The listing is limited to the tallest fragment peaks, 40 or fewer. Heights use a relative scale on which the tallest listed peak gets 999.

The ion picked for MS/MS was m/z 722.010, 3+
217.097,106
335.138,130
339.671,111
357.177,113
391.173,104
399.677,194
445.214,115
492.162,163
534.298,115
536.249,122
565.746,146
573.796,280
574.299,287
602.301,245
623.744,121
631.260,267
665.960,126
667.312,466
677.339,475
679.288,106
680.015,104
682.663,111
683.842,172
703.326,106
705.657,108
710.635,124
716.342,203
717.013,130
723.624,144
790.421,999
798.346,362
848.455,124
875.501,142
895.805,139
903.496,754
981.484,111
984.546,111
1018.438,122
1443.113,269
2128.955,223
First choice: FRPEFIIDQGYMNNTYR [90%]
Elemental formula: C98H142N26O28S
Calculated mass: 2163.0208 Da
Explained intensity: 63%
Bond coverage: 7 of 16
Stretches of unproven order: F1-F5, D8-Q9, N13-R17
Matched peaks: 391.173 is y6-NH3++, 399.677 is y6++, 536.249 is y4-NH3, 573.796 is b9++, 574.299 is b9++ 13C, 602.301 is b10++, 631.260 is y10++, 667.312 is y5, 677.339 is b5, 679.288 is y11-NH3++, 683.842 is b11++, 716.342 is parent-NH3+++, 790.421 is b6, 798.346 is y6, 875.501 is a7, 903.496 is b7, 1018.438 is y8

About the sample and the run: Proteins were cut into peptides with trypsin.